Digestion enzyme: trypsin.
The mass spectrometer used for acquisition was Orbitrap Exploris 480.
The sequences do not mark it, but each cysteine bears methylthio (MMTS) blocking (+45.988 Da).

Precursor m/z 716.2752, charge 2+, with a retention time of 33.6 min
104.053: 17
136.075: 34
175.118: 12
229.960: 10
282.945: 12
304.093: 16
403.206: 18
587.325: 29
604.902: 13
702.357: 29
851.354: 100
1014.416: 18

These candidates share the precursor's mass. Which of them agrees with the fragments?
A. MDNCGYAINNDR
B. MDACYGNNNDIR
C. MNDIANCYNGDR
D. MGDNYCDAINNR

The peptide is MGDNYCDAINNR (D). Matched b and y ions: 2 for A, 1 for B, 1 for C and 7 for D.

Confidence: almost certain, 99%
Fragment annotation:
851.354  y7
136.075  immonium Y
587.325  y5
702.357  y6
403.206  y3
1014.416  y8
104.053  immonium M
304.093  b3
175.118  y1